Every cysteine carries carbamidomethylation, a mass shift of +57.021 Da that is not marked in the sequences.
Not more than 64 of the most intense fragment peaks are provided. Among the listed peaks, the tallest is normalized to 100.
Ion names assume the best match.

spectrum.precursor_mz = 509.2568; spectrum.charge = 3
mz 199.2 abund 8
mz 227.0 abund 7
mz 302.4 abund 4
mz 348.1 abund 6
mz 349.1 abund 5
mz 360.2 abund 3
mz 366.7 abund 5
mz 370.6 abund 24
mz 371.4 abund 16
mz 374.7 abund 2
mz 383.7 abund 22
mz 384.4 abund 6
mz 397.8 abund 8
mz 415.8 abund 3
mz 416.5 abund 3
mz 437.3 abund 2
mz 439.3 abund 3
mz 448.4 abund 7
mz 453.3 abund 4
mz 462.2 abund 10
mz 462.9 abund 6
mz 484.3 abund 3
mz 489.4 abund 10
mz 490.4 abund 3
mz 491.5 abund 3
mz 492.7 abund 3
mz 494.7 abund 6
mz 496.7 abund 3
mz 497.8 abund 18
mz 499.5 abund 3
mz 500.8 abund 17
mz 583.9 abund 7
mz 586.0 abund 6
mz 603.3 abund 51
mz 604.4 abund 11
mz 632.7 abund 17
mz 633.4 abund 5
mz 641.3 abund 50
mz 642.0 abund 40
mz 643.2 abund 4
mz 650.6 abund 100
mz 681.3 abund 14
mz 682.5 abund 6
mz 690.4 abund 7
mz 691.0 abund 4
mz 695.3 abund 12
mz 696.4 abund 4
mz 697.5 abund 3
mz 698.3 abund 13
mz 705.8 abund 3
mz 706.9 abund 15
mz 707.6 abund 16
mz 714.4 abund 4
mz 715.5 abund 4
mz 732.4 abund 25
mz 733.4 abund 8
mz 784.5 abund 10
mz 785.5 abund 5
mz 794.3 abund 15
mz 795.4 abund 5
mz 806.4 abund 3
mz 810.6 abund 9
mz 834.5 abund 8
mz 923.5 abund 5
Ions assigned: 360.2 [y(3) +NVK], 489.4 [y(4) +E], 603.3 [y(5) +N], 732.4 [y(6) +E], 366.7 [y(6)^2], 586.0 [y(10)^2], 650.6 [y(11)^2 +E], 706.9 [y(12)^2 +I], 695.3 [b(6)], 348.1 [b(6)^2], 794.3 [b(7) +V], 397.8 [b(7)^2], 923.5 [b(8) +E], 462.2 [b(8)^2], 583.9 [b(10)^2 +NE], 690.4 [b(12)^2 +NV], 714.4 [y(6)-H2O], 681.3 [b(12)-H2O^2], 199.2 [a(2)], 490.4 [y(4) isotope], 604.4 [y(5) isotope], 696.4 [b(6) isotope], 733.4 [y(6) isotope], 795.4 [b(7) isotope]
Best hit: IIEHSDVENENVK - 99%
PTMs: none
Formula: C64H104N18O25
Monoisotopic mass: 1524.7420 Da
Precursor error: +4.3 ppm
Intensity explained: 48%
Bond coverage: 9 of 12
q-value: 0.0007
Source protein: Ubiquitin carboxyl-terminal hydrolase 1 (UBP1, P25037)
Protein's organism: Saccharomyces cerevisiae
Neutral mass: 1524.749 Da
Order taken from the database: H4-D6, N11-V12

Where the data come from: The sample comes from Saccharomyces cerevisiae. The study seeks yeast proteins whose older copies are preferentially retained by mother cells at division, which may contribute to replicative aging. Virgin G1 cells were grown through one synchronized cycle while newly synthesized proteins were labelled with stable-isotope amino acids; mother and daughter cells were then separated and their proteomes analysed in three datasets, each fractionated. Experimental condition: run type: fraction series; material: mother cells; time: one synchronized cell cycle from virgin G1 cells; fraction: 3. The protease here was trypsin. These spectra were measured on LTQ Orbitrap. MS2 resolution: low (0.5 m/z tolerance).